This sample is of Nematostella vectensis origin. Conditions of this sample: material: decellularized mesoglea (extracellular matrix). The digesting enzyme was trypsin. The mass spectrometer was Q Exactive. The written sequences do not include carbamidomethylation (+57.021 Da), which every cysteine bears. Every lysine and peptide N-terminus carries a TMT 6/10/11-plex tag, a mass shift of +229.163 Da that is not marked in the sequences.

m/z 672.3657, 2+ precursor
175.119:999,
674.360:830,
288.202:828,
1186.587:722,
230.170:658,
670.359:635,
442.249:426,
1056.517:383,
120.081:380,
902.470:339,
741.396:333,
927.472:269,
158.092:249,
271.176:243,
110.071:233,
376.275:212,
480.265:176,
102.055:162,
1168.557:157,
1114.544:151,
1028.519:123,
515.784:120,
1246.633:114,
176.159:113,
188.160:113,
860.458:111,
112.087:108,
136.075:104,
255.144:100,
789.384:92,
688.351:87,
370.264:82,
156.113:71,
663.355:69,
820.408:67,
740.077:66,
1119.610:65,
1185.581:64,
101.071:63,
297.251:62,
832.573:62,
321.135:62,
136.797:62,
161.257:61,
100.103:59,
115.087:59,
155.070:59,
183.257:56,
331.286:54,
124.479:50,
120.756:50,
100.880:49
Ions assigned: immonium E at 102.055, immonium R-NH3 at 112.087, y1-NH3 at 158.092, y1 at 175.119, cleaved tag at 230.170, y2-NH3 at 271.176, y2 at 288.202, b2 at 442.249, p-H2O++ at 663.355, b4 at 670.359, y5 at 674.360, b5 at 741.396, y6 at 789.384, y7 at 902.470, b6 at 927.472, a7 at 1028.519, b7 at 1056.517
Proposed peptide: PDIDAWELR
Match probability: 99%
Modifications: only the fixed ones; Elemental formula: C58[13C]4H95N14[15N]O18; Explained intensity: 62%; Backbone bonds with an ion: 7 of 8; Protein match: Cytochrome c oxidase subunit 5A, mitochondrial (NEMVEDRAFT_v1g175253, A7SX99); Protein positions: 24-32; Taxon: Nematostella vectensis; Order taken from the database: P1-D2